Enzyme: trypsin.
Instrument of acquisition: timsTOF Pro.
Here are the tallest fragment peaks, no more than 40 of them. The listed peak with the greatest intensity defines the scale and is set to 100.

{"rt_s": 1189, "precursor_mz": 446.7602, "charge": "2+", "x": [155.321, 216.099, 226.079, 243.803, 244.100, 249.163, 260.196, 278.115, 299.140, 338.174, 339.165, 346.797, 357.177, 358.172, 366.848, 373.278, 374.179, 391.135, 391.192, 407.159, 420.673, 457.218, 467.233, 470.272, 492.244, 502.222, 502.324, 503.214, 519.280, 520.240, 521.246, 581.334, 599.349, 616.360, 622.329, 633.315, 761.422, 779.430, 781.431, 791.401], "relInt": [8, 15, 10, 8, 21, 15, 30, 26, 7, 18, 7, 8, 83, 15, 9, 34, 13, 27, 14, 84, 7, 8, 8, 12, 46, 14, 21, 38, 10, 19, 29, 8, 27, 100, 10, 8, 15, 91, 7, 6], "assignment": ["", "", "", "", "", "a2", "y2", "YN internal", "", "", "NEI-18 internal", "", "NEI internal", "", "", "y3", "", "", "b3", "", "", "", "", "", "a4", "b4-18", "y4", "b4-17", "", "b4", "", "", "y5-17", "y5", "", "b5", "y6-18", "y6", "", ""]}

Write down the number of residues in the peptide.
7 residues in total.

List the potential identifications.
LYNEIIK (high)

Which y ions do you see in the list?
y2, y3, y4, y5 and y6.

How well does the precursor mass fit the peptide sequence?
The error is -0.8 ppm, given a calculated m/z of 446.7606.

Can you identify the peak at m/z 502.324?
Ion: y4. m/z: 502.324. Corresponds to the last 4 residues (EIIK), charge 1+.